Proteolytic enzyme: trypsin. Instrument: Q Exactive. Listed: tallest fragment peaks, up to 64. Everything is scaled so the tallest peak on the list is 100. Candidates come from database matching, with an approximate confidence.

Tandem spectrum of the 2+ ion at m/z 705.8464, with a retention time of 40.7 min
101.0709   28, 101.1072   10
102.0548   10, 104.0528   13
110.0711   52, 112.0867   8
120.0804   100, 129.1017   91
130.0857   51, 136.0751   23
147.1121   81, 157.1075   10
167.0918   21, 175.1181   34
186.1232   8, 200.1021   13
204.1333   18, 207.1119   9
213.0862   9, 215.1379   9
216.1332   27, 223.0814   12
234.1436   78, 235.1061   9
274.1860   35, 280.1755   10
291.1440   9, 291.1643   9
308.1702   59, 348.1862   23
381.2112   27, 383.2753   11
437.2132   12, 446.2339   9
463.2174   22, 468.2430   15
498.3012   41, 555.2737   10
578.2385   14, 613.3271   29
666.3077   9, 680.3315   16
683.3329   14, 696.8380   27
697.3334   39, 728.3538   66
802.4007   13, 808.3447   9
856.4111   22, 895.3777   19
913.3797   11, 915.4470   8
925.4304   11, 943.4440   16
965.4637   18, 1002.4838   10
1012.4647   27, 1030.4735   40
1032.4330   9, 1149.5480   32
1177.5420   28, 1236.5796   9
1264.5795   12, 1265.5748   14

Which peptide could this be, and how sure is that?
- RLLDDDQSSFSK: confident

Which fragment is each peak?
147.1121 y1 | 234.1436 y2 | 381.2112 y3 | 468.2430 y4 | 555.2737 y5 | 683.3329 y6 | 913.3797 y8 | 383.2753 b3 | 498.3012 b4 | 613.3271 b5 | 728.3538 b6 | 856.4111 b7 | 943.4440 b8 | 1030.4735 b9 | 1177.5420 b10 | 1264.5795 b11 | 129.1017 y1-H2O | 130.0857 y1-NH3 | 216.1332 y2-H2O | 666.3077 y6-NH3 | 895.3777 y8-H2O | 925.4304 b8-H2O | 463.2174 b8-H2O++ | 1012.4647 b9-H2O | 915.4470 a8 | 1002.4838 a9 | 1149.5480 a10 | 1236.5796 a11 | 696.8380 precursor-H2O++ | 697.3334 precursor-NH3++ | 207.1119 internal SF-CO | 235.1061 internal SF | 101.0709 immonium Q | 101.1072 immonium K | 112.0867 immonium R-NH3 | 120.0804 immonium F | 1265.5748 b11 iso1

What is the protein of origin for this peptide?
Septin (SEPTIN10, A0A671WNI0), residues 410 to 421.